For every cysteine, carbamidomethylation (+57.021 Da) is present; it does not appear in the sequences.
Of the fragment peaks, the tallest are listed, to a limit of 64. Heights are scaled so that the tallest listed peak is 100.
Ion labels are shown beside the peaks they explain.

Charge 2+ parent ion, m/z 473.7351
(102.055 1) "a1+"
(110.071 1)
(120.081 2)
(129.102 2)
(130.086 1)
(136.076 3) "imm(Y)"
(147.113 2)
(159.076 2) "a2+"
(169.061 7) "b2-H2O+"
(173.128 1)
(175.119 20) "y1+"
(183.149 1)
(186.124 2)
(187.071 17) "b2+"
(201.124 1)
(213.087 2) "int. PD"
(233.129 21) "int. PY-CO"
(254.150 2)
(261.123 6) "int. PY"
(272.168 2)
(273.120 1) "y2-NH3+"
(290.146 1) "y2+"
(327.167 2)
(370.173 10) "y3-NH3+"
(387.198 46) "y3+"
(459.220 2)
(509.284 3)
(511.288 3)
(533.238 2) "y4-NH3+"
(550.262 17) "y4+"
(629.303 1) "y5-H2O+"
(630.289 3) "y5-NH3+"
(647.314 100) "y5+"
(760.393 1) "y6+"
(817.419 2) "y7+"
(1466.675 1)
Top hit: EGLPYPDR - 99%
PTMs: none
Chemical formula: C42H63N11O14
Theoretical neutral mass: 945.4556 Da
Precursor error: +0.1 ppm
Explained intensity: 90%
Neutral mass: 945.456 Da

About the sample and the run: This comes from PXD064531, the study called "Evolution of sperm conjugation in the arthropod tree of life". Experimental condition: organism: Cuerna striata; material: spermatostyles (pooled from several males); extract: SDS-PAGE gel slice, in-gel tryptic digest; fraction: gel slice 2. Cleaved with trypsin. Instrument of acquisition: Orbitrap Fusion Lumos.